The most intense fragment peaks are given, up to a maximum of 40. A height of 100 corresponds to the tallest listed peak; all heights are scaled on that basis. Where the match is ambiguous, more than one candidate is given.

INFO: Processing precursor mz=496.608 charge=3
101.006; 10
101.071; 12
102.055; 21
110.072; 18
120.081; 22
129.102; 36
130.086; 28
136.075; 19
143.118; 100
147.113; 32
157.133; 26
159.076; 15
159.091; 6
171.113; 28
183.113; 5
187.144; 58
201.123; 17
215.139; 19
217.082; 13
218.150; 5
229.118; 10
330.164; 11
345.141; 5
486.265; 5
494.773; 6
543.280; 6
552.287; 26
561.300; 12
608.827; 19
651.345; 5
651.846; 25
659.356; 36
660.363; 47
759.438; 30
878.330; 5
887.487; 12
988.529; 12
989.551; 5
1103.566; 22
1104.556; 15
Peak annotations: 147.113 y_1 +K | 561.300 y_4 +ERE | 660.363 y_5 +V | 759.438 y_6 +V | 887.487 y_7 +Q | 988.529 y_8 +T | 494.773 y_8²⁺ | 1103.566 y_9 +D | 552.287 y_9²⁺ | 608.827 y_10²⁺ +L | 659.356 y_11²⁺ +T | 171.113 b_2 +AV | 129.102 y_1-H2O | 130.086 y_1-NH3 | 543.280 y_4-H2O | 486.265 y_8-NH3²⁺ | 143.118 a_2 | 183.113 internal VT-H2O | 187.144 internal TL-CO | 201.123 internal VT | 215.139 internal TL | 217.082 internal DT | 229.118 internal LD | 330.164 internal TLD | 345.141 internal DTQ | 101.071 imm. Q | 102.055 imm. E
Interpretation: AVTLDTQVVEREK, probability 0.99
PTMs: none
Theoretical neutral mass: 1486.7991 Da
Bond coverage: 9 of 12
Species: Homo sapiens
Neutral mass: 1486.802 Da
Order not shown by the fragments: A1-V2, E10-E12

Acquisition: Sample species: Homo sapiens. Conditions of this sample: method: Q Exactive, LC-MS/MS. Proteins were proteolysed with trypsin. Fragmented by HCD.